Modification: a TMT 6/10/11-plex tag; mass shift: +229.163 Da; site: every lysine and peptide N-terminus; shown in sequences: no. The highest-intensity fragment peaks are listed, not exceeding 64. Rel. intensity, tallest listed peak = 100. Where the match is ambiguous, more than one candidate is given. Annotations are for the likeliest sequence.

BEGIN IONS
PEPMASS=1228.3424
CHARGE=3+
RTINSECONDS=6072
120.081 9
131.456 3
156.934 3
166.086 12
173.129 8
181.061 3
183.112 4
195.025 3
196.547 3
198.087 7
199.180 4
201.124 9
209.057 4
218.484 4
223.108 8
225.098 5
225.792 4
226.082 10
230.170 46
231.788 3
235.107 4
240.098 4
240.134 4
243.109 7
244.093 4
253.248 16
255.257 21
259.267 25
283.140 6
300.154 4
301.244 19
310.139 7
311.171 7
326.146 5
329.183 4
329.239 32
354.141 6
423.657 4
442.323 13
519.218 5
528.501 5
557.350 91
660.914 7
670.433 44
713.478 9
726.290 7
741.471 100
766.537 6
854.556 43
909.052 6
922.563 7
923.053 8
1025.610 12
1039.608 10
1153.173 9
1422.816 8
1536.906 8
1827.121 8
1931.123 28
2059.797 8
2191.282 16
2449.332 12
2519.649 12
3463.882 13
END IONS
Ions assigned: 166.086 = y1+, 223.108 = y2+, 310.139 = y3+, 329.239 = b1+, 442.323 = b2+, 557.350 = b3+, 670.433 = b4+, 741.471 = b5+, 854.556 = b6+, 660.914 = b10++, 1931.123 = b16+, 1039.608 = b17++, 2191.282 = b18+, 301.244 = a1+, 713.478 = a5+, 173.129 = internal LS-CO, 183.112 = internal LS-H2O, 201.124 = internal LS, 235.107 = internal SF, 243.109 = internal NQ, 283.140 = internal PGQ, 300.154 = internal DLA, 311.171 = internal PVN, 329.183 = internal IQS, 120.081 = immonium F, 230.170 = cleaved tag
ID: VLDLAIPVNRPGQIQSFLLSGNQNQQSILSGF (confidence 45%) / VLDLAIPVNRPGQLQSFLLSGNQNQQSILSGF (confidence 45%)
The I/L forms fit the peaks equally well.

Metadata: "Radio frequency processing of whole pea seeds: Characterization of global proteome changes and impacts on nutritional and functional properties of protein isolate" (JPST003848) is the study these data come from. The sample is from Lathyrus oleraceus subsp. oleraceus. Sample conditions: material: seed protein isolate. Proteins were proteolysed with trypsin. Spectra were acquired on Q Exactive.